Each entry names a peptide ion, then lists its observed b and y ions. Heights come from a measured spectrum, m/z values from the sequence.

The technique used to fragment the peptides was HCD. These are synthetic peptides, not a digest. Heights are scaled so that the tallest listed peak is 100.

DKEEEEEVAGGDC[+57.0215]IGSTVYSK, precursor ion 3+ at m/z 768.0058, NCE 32
-----
147.113=10 = y1+
199.108=2 = y3++
234.145=24 = y2+
244.129=5 = b2+
373.172=5 = b3+
397.208=34 = y3+
445.175=4 = b7++
496.277=10 = y4+
502.214=7 = b4+
530.227=4 = b9++
597.324=11 = y5+
631.257=8 = b5+
684.356=13 = y6+
741.378=100 = y7+
760.300=8 = b6+
854.462=29 = y8+
889.342=32 = b7+
988.411=25 = b8+
1014.492=16 = y9+
1059.448=12 = b9+
1116.469=4 = b10+
1129.519=4 = y10+
1186.541=5 = y11+
1243.562=17 = y12+
1288.518=8 = b12+
1314.599=6 = y13+
1448.548=4 = b13+
-----

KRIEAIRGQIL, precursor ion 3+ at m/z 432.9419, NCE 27
-----
132.102=22 = y1+
245.186=3 = y2+
264.169=1 = b4++
285.203=1 = b2+
356.229=1 = b6++
434.280=1 = b7++
462.791=2 = b8++
526.820=100 = b9++
527.330=46 = b4+
583.362=73 = b10++
584.862=1 = y10++
586.367=1 = y5+
598.367=1 = b5+
699.451=1 = y6+
770.488=1 = y7+
-----

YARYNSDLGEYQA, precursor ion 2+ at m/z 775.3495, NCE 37
-----
218.114=17 = y2+
235.108=4 = b2+
381.177=5 = y3+
391.209=11 = b3+
435.691=9 = b7++
668.315=7 = b5+
870.374=100 = b7+
983.458=14 = b8+
1040.480=38 = b9+
1169.522=85 = b10+
1332.585=6 = b11+
-----

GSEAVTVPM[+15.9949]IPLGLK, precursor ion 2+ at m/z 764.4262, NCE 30
-----
145.061=4 = b2+
147.113=13 = y1+
260.197=6 = y2+
274.103=3 = b3+
345.140=24 = b4+
442.767=4 = y8++
444.209=14 = b5+
527.355=12 = y5+
545.257=14 = b6+
644.325=16 = b7+
741.378=5 = b8+
884.527=100 = y8+
983.596=11 = y9+
1001.497=7 = b10+
1084.643=35 = y10+
1183.712=7 = y11+
-----